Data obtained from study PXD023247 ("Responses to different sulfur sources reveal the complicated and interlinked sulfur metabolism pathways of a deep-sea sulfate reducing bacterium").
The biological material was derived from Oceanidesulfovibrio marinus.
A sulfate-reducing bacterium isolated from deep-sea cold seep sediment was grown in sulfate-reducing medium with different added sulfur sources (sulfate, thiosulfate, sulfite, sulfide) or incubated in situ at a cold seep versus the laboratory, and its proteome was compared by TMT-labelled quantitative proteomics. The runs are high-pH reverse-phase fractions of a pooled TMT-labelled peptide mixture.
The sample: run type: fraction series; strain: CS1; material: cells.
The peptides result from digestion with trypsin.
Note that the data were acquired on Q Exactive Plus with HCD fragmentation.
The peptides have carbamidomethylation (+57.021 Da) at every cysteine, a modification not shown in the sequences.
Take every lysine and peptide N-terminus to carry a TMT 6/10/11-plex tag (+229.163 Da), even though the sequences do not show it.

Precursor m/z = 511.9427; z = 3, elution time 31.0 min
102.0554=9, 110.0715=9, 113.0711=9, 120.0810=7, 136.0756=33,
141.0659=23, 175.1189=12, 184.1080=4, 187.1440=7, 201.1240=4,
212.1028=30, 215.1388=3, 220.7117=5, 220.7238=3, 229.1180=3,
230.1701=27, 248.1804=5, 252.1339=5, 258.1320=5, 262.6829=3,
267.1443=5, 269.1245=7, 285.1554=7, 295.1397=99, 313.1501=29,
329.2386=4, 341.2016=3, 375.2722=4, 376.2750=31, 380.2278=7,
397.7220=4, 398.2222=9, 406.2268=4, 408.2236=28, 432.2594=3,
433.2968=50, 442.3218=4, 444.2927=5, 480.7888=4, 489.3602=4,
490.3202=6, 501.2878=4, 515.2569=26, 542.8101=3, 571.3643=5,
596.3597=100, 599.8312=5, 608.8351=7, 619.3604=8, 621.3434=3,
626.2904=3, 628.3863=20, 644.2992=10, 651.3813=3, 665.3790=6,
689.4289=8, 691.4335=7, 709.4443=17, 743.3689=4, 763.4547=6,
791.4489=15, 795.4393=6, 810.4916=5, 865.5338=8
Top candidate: VLEGYVEPNER
Match confidence: confident
PTMs: only the fixed ones | Precursor error: +1.6 ppm | Cleavages seen: 8 of 10 | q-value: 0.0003 | Observed mass: 1532.806 Da
Interpreted peaks:
imm(Y): 136.08
intact tag: 230.17
y4: 515.26
b4: 628.39
b5: 791.45
y1: 175.12
y5: 644.30
imm(E): 102.06
a5: 763.45
y4++: 258.13
b3: 571.36
y6: 743.37
b1: 329.24
b2: 442.32
y5-H2O: 626.29